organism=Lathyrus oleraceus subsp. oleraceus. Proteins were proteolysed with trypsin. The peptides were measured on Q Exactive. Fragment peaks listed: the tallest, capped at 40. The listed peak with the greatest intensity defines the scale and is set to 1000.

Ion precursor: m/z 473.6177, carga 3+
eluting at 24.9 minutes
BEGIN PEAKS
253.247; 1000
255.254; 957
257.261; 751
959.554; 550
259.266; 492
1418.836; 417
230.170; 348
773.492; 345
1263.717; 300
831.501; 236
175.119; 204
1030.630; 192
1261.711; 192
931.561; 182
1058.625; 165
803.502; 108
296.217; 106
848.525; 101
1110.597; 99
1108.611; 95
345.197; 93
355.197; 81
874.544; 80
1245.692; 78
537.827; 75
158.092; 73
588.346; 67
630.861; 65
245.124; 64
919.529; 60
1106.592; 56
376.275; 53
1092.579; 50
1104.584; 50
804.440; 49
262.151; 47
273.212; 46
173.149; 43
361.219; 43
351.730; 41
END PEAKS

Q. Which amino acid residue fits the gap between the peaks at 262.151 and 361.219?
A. Gap: 99.068 | Match: valine (V) | Residue mass: 99.068

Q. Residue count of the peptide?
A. A total of 8 residues.

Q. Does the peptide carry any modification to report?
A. Yes. Modification list: a TMT 6/10/11-plex tag on the N-terminus and a TMT 6/10/11-plex tag on K2.

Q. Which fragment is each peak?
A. y1 +R at 175.119, y2 +S at 262.151, y3 +V at 361.219, y5 +QV at 588.346, y7++ +K[TMT6plex]E at 537.827, b1 +[TMT6plex]-D at 345.197, b2++ +K[TMT6plex] at 351.730, b3 +E at 831.501, b4 +Q at 959.554, b5 +V at 1058.625, y1-NH3 at 158.092, y2-NH3 at 245.124, a3 at 803.502, a4 at 931.561, a5 at 1030.630, precursor at 1418.836, whole tag at 230.170

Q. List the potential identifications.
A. [TMT6plex]-DK[TMT6plex]EQVVSR
Est. probability: 99%

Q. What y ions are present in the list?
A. y1, y2, y3, y5 and y7.

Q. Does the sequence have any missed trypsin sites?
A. Cleavage was missed after K2, for a total of 1.

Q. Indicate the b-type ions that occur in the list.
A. b1, b2, b3, b4 and b5.

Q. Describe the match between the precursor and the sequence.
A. m/z calculated: 473.6171. Resulting error: +1.3 ppm.